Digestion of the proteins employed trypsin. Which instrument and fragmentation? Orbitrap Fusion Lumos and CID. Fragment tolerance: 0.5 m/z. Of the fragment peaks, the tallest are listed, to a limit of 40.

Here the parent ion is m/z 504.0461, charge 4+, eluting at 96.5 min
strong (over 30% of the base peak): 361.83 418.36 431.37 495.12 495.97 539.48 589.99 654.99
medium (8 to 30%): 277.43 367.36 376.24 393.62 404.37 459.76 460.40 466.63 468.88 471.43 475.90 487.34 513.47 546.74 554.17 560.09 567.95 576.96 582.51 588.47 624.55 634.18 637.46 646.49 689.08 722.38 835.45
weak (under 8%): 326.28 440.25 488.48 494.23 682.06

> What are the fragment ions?
y1 at 376.24, y2^2 at 367.36, y5^2 at 539.48, y6^2 at 589.99, y7^2 at 646.49, y8^2 at 682.06, y11^3 at 588.47, b4 at 554.17, b5^2 at 326.28, b6 at 722.38, b6^2 at 361.83, b7 at 835.45, b7^2 at 418.36, b8^2 at 468.88, b10^2 at 576.96, b8-H2O^2 at 459.76, b10-H2O^2 at 567.95, y7^3 or y3^2 at 431.37, y12^3 or b5-NH3 at 634.18

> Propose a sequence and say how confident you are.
{"(ac)-AHRFPALTSEQK(tmt)K(tmt)": "99%"}

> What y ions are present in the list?
y1, y2, y5, y6, y7, y8 and y11.

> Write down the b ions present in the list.
b4, b5, b6, b7, b8 and b10.

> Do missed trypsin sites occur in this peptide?
Yes, 2: after R3 and K12.

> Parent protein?
Fructose-bisphosphate aldolase B (Aldob, P00884), residues 2 to 14.